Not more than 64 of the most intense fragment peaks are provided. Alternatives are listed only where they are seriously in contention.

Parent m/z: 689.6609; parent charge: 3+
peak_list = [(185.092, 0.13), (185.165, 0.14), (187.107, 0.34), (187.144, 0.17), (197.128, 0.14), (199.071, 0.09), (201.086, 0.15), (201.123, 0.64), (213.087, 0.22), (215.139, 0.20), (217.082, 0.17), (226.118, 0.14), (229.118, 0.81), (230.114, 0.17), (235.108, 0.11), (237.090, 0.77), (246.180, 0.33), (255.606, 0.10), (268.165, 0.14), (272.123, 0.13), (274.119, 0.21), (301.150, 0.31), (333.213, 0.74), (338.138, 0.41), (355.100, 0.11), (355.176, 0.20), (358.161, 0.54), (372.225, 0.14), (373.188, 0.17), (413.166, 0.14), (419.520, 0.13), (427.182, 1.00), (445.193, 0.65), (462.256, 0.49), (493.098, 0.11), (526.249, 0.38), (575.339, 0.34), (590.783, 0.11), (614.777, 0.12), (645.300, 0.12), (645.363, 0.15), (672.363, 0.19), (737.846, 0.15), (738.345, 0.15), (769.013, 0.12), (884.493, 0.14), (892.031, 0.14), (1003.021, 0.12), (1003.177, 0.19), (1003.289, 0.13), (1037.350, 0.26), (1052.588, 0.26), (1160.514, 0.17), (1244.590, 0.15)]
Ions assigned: {"237.09": "y2", "338.14": "y3", "187.11": "b2", "373.19": "b3", "737.85": "b14 2+", "355.18": "b3-H2O", "738.35": "b14 2+ M+1"}
Peptide candidates:
1. VSWVDNKGASETAEAAITAM(+15.99)	probable
Formula: C87H139N23O33S
Mass error: -0.9 ppm
Share of listed intensity explained: 16%
Protein match: Sulfur oxidation protein SoxZ (soxZ, Q8KDM8)
Position in protein: 82-101
Neutral mass: 2065.961 Da
Residues the ladder does not order: V1-S2, V4-E14, A15-I17, A19-M20

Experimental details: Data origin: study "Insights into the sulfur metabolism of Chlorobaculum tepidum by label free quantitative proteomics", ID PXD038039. Sample: Chlorobaculum tepidum TLS. Conditions of this sample: material: whole cell lysate; time: 40 hours post incubation. Protein cleavage by trypsin. Fragmentation technique: HCD.